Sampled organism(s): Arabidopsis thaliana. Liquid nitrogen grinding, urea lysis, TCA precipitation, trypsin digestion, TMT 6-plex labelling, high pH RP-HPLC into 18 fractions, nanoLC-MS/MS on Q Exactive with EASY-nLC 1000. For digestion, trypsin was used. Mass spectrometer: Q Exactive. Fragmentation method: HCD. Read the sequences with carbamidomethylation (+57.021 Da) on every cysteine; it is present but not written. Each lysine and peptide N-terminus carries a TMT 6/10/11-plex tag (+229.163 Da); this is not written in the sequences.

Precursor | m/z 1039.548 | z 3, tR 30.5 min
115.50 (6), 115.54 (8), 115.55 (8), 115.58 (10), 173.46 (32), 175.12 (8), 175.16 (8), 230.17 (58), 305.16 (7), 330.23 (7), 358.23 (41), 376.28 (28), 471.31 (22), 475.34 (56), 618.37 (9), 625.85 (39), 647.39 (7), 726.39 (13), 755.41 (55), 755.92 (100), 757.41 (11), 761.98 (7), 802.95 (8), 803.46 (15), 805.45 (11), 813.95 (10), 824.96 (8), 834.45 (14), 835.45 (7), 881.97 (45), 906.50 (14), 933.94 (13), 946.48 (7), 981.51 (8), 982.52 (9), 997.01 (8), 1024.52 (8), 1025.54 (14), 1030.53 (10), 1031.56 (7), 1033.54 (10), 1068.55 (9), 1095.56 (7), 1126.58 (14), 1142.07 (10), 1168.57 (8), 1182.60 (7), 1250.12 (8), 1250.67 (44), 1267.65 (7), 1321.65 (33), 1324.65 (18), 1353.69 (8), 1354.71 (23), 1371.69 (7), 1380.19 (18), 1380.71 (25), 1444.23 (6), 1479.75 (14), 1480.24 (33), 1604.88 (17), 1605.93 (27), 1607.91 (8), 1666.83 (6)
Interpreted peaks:
- y(1) +K, 376.28
- y(2) +V, 475.34
- y(4) +GD, 647.39
- y(6) +GT, 805.45
- y(7) +T, 906.50
- y(9) +GY, 1126.58
- y(11) +EV, 1354.71
- y(20)++, 1142.07
- y(22)++ +SE, 1250.12
- y(24)++ +IF, 1380.19
- b(1) +Q, 358.23
- b(2) +I, 471.31
- b(3) +F, 618.37
- b(5) +SE, 834.45
- b(6) +F, 981.51
- b(7) +S, 1068.55
- b(9) +GG, 1182.60
- b(11)++ +IR, 726.39
- b(14)++ +PVD, 881.97
- b(15)++ +E, 946.48
- b(17)++ +VG, 1024.52
- b(23)++, 1321.65
- y(24)-NH3++, 1371.69
- a(1), 330.23
- parent-H2O+++, 1033.54
- tag ion, 230.17
- b(6) M+1, 982.52
Match: QIFSEFSGGIRPVDEVGYTGTGDVK
Confidence: firm
Cleavages seen: 17 of 24
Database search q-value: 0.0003
Observed mass: 3115.622 Da